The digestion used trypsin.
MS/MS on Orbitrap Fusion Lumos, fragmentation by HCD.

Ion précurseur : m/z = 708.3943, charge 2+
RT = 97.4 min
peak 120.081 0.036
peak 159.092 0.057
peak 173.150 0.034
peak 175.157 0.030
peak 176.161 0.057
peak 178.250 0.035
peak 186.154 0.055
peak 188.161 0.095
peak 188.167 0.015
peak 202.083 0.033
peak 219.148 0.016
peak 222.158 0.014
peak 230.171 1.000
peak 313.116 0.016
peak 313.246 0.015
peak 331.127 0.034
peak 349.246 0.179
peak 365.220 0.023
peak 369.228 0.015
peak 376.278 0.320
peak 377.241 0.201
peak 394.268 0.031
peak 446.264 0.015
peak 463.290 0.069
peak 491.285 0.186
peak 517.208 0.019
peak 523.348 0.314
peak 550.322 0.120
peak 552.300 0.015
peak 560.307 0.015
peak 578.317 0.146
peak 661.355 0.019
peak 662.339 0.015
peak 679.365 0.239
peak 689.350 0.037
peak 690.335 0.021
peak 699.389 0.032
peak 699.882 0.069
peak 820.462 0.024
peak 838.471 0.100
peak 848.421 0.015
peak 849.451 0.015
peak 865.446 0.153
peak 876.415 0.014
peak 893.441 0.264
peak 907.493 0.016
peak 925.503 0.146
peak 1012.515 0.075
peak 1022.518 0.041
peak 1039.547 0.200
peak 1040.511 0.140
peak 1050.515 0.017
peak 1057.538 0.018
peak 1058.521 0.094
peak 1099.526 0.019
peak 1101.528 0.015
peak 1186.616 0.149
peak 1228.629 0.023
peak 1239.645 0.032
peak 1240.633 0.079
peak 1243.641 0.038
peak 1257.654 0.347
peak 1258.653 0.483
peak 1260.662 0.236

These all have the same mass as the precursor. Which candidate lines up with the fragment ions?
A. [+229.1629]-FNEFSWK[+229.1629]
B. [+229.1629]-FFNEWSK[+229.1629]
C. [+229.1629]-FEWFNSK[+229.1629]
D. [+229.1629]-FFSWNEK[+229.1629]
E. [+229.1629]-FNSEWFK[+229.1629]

Choose E, [+229.1629]-FNSEWFK[+229.1629]. Matched b and y ions by option: 6 for A, 4 for B, 4 for C, 4 for D and 10 for E.

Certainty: very high, 99%
Matched peaks: 376.278 (y1+) | 523.348 (y2+) | 838.471 (y4+) | 925.503 (y5+) | 1039.547 (y6+) | 377.241 (b1+) | 491.285 (b2+) | 578.317 (b3+) | 893.441 (b5+) | 1040.511 (b6+) | 820.462 (y4-H2O+) | 907.493 (y5-H2O+) | 1022.518 (y6-NH3+) | 560.307 (b3-H2O+) | 689.350 (b4-H2O+) | 690.335 (b4-NH3+) | 876.415 (b5-NH3+) | 349.246 (a1+) | 463.290 (a2+) | 550.322 (a3+) | 865.446 (a5+) | 1012.515 (a6+) | 699.389 (prec-H2O++) | 699.882 (prec-NH3++) | 202.083 (internal NS) | 313.116 (internal NSE-H2O) | 331.127 (internal NSE) | 517.208 (internal NSEW) | 120.081 (imm F) | 159.092 (imm W) | 230.171 (intact tag)